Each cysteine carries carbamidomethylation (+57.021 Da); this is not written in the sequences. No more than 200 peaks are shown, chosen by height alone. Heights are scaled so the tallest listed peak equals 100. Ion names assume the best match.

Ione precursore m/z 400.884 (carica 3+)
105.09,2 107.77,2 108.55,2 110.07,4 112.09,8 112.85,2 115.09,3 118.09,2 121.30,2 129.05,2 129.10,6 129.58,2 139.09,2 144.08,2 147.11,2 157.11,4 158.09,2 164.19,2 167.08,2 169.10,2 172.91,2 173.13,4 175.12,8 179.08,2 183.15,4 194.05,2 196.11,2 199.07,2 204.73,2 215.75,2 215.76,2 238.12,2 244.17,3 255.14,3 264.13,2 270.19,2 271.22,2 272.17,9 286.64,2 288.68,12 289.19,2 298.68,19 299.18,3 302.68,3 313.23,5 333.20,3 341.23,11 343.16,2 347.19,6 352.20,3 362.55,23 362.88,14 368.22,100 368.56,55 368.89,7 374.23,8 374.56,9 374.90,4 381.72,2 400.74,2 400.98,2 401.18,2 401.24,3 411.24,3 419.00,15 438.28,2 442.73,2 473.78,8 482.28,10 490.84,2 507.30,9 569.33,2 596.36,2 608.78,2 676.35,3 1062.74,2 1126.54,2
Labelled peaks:
- immonium R-17, 112.09
- y_1-18, 157.11
- y_1-17, 158.09
- int AP, 169.10
- y_1, 175.12
- y_2-17, 255.14
- b_2, 270.19
- y_2, 272.17
- y_5^2+, 298.68
- y_5^2+ M+1, 299.18
- b_6-98^2+, 302.68
- a_3, 313.23
- y_6-98^2+, 333.20
- b_3, 341.23
- parent-98^3+, 368.22
- parent-98^3+ M+1, 368.56
- parent-98^3+ M+2, 368.89
- y_7-98^2+, 381.72
- y_3-17, 411.24
- b_4, 438.28
- y_9-98^2+, 473.78
- y_4-17, 482.28
- b_5-98, 507.30
- y_5, 596.36
Best hit: RLAPS[+79.9663]PARPR
Match confidence: 99%
Chemical formula: C48H86N19O15P; Protein match: Insulin receptor substrate 4 (IRS4, O14654)

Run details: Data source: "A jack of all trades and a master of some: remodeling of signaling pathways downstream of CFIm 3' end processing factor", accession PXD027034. Species: Homo sapiens. The sample: material: cultured cells (cell line). MS instrument: Q Exactive HF.